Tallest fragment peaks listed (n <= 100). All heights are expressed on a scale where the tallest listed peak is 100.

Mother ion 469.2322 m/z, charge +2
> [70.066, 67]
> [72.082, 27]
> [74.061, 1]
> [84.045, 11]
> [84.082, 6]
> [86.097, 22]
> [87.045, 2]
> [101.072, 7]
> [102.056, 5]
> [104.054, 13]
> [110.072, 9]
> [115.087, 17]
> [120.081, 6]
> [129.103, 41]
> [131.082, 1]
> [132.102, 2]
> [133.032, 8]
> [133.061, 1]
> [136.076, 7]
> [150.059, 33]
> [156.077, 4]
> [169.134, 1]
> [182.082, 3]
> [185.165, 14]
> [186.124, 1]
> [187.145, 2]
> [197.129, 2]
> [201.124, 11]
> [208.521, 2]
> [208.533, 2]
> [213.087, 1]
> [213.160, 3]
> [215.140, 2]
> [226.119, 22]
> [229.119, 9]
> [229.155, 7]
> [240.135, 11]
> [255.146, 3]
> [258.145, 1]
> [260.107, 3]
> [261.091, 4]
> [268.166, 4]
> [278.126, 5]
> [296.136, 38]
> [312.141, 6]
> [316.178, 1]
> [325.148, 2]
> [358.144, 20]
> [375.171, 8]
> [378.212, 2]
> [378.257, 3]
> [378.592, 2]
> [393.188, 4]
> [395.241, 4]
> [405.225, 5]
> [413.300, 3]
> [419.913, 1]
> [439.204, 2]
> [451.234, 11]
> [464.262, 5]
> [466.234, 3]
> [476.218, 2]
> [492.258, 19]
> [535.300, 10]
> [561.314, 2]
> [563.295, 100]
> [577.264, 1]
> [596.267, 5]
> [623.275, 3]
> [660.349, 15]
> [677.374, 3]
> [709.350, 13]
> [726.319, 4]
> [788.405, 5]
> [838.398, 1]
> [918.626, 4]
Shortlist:
#1 SAHPVAPQM: firm, 99%
PTMs: none | Intensity explained: 62% | Cleavages seen: 6 of 8 | Protein match: Sterol carrier protein 2 (SCP2, P22307) | Protein positions: 154-162 | Measured neutral mass: 936.450 Da
What each peak is:
ion	m/z
immonium P	70.066
immonium V	72.082
immonium Q-NH3	84.045
immonium Q	101.072
immonium M	104.054
immonium H	110.072
a2	131.082
y1	150.059
int(PV-CO)	169.134
int(PV)	197.129
int(PQ)	226.119
y2-H2O	260.107
y2-NH3	261.091
int(PVA)	268.166
b3-H2O	278.126
b3	296.136
y3-NH3	358.144
y3	375.171
b4	393.188
int(AHPV)	405.225
a5	464.262
b5	492.258
a6	535.300
b6	563.295
b7	660.349
b8	788.405

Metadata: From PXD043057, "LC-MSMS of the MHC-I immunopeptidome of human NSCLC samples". Source species: Homo sapiens. Recorded for this sample: material: lung tumor tissue; clinical group: non-small cell lung carcinoma; extract: MHC class I immunoprecipitation (W6/32), eluted peptides. Sample preparation did not include digestion with a protease. Source instrument: orbitrap.